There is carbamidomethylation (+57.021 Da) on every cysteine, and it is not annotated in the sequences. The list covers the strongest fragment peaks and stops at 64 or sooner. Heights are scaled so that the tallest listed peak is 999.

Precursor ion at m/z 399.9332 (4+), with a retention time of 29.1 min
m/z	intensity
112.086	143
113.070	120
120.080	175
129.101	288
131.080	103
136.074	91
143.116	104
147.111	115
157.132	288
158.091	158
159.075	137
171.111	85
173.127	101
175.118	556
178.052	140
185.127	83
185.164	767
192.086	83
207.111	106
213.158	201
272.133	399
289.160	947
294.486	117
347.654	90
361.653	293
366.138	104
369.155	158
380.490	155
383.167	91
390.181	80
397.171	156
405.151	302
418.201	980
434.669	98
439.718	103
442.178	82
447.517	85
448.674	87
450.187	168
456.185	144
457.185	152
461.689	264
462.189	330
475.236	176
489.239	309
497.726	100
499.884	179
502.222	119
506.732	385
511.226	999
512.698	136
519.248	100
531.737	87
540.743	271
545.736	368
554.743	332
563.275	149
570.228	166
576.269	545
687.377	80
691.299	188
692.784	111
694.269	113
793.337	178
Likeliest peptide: VLGTSPEAIDSAENR with a calcium ion in place of two protons (+37.947 Da) (unlocalised) (confidence 0.90)
Measured neutral mass: 1595.704 Da
Explained peaks: 418.201: y3 | 289.160: y2 | 185.164: a2 | 175.118: y1 | 576.269: y5 | 272.133: y2-NH3 | 489.239: y4 | 213.158: b2 | 691.299: y6 | 793.337: b8 | 570.228: y10^2 | 158.091: y1-NH3 | 112.086: immonium R-NH3 | 512.698: y9-H2O^2 | 692.784: y13^2

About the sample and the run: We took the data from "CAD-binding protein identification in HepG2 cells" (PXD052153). Origin (species): Homo sapiens. Anti-FLAG M2 agarose pull-down of FLAG-CAD from HepG2 cells, washed in ammonium bicarbonate, on-bead DTT/IAA reduction-alkylation and trypsin digestion, C18 cleanup; LC-MS/MS on Q Exactive. Sample conditions: strain: HepG2; material: cell lysate; genotype: stable expression of FLAG-tagged CAD; treatment: pull-down with bait FLAG-CAD; extract: anti-FLAG M2 affinity purification, on-bead tryptic digest. Digestion of the proteins employed trypsin. Acquisition: HCD on Q Exactive.